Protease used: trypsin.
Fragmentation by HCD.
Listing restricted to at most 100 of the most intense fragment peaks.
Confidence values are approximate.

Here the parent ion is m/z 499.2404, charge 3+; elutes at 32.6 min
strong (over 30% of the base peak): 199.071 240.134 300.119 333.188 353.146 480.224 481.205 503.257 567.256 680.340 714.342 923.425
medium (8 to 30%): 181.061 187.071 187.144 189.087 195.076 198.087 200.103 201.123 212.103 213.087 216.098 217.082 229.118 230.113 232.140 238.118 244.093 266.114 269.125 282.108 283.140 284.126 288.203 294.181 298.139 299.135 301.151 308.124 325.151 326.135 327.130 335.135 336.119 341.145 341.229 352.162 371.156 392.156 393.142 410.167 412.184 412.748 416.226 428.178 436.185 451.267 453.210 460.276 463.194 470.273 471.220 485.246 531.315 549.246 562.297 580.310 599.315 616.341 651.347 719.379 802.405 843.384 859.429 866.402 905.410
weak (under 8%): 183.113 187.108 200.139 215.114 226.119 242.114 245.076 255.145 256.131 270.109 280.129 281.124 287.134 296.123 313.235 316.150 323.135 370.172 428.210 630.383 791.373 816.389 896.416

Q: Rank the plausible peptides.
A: GTVESVGGELSM(ox)TGR
Assignment confidence: confident

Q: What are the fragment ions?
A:
215.11,y2-NH3
232.14,y2
240.13,b3-H2O
244.09,internal GGE
298.14,internal VES-H2O
301.15,internal SVGG
316.15,internal VES
333.19,y3
393.14,internal SM(ox)TG
416.23,y4-CH4SO
453.21,y9-H2O^2+
463.19,y4-NH3
480.22,y4
503.26,y5-CH4SO
549.25,y5-H2O
567.26,y5
616.34,y6-CH4SO
680.34,y6
791.37,y7-H2O
802.41,y8-CH4SO
859.43,y9-CH4SO
866.40,y8
905.41,y9-H2O
923.43,y9

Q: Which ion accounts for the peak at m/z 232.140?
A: The ion at m/z 232.140 is y2, corresponding to the last 2 residues (GR), charge 1+.